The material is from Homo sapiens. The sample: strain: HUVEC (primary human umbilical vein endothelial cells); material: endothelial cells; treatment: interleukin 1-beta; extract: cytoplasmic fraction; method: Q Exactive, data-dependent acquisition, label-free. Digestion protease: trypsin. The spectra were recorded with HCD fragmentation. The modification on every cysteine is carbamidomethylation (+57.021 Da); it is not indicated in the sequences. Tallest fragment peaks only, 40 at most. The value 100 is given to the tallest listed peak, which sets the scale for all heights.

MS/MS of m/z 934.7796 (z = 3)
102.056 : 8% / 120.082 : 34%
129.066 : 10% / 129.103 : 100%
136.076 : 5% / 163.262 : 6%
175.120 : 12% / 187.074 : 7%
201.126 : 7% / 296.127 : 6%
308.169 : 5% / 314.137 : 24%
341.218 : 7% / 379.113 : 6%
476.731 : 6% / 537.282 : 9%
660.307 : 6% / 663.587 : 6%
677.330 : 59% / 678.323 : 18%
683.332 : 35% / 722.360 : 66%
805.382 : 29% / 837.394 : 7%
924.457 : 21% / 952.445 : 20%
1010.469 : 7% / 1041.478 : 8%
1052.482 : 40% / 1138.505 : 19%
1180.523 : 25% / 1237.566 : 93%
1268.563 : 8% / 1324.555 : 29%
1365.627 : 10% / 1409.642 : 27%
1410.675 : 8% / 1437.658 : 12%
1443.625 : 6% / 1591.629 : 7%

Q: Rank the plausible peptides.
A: {"REIYDQFGEEGLKGGAGGTDGQGGTFR": 0.99}

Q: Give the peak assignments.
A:
ion	m/z
imm. E	102.056
imm. F	120.082
internal-GA	129.066
imm. Y	136.076
y1	175.120
internal-GE	187.074
b7++	476.731
y5	537.282
b5-NH3	660.307
b5	677.330
y15++	683.332
y7	722.360
b6	805.382
y8	837.394
a7	924.457
b7	952.445
y11	1052.482
b9	1138.505
y13	1180.523
y14	1237.566
b11	1324.555
y15	1365.627
b12	1437.658

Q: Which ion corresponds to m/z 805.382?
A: The ion at m/z 805.382 is b6, corresponding to the first 6 residues (REIYDQ), charge 1+.

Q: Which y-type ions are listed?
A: y1, y5, y7, y8, y11, y13, y14 and y15.